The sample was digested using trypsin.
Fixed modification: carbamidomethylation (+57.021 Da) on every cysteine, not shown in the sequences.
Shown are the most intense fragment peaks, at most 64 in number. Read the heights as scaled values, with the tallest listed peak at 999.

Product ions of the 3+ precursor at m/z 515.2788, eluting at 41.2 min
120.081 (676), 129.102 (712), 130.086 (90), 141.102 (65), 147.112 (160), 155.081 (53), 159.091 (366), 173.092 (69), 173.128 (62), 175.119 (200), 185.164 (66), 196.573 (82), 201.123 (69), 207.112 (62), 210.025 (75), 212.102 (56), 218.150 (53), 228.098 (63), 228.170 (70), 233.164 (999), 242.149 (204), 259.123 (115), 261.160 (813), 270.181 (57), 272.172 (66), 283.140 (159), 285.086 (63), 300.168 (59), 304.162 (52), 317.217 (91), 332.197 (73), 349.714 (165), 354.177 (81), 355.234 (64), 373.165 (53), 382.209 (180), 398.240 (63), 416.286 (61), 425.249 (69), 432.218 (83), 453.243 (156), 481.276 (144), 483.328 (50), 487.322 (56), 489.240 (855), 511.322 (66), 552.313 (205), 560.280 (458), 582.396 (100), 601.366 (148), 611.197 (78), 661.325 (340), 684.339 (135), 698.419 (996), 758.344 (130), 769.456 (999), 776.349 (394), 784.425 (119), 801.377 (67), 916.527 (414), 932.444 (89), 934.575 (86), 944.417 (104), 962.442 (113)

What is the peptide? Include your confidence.
VKLQIWDTAGQER 99%

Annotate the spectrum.
y4 at 489.240 | y5 at 560.280 | y7 at 776.349 | imm. W at 159.091 | y6 at 661.325 | y1 at 175.119 | y7-H2O at 758.344 | y8 at 962.442 | y8-H2O at 944.417 | b5 at 582.396 | y3 at 432.218 | b2 at 228.170 | LQI internal at 355.234 | y2 at 304.162 | KLQI internal at 483.328
Looks chimeric with: IFAPNAVVAK [z=2] - y1 at 147.112 | y2 at 218.150 | b2 at 261.160 | y3 at 317.217 | b3 at 332.197 | y4 at 416.286 | y5 at 487.322 | y6 at 601.366 | y7 at 698.419 | y8 at 769.456 | y9 at 916.527